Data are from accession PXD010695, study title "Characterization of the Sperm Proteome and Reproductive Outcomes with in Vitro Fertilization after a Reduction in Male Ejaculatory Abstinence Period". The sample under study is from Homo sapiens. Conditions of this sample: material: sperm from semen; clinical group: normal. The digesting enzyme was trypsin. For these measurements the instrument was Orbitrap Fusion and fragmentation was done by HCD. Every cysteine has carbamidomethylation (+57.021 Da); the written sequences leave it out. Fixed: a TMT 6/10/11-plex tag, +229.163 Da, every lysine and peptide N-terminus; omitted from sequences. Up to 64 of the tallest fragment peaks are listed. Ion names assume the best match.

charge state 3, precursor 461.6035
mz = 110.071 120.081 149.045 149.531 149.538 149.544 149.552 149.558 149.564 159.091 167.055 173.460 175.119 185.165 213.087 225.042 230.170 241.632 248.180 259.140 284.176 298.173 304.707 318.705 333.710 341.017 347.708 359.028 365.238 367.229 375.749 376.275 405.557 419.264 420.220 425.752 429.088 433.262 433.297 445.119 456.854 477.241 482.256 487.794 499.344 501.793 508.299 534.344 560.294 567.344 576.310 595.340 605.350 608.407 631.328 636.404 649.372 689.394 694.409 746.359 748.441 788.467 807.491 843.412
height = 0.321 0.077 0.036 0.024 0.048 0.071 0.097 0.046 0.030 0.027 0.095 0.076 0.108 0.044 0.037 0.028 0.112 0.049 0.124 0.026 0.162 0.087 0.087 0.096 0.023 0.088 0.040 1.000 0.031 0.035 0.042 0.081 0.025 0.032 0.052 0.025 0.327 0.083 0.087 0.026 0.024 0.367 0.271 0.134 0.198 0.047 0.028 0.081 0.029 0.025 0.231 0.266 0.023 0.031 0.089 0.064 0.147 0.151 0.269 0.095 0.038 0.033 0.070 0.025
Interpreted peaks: 110.071 immonium H | 175.119 y1 | 230.170 cleaved tag | 241.632 b2++ | 259.140 y2-NH3 | 298.173 b3++ | 347.708 b4++ | 367.229 b1 | 420.220 y4 | 477.241 y5 | 482.256 b2 | 567.344 a3 | 576.310 y6 | 595.340 b3 | 689.394 y7 | 694.409 b4 | 788.467 y8 | 807.491 b5
Putative IDs:
* HDIVLVGGSTR: 0.50
* HDLVLVGGSTR: 0.50
These differ only by I and L, which have the same mass.
Neutral mass: 1381.789 Da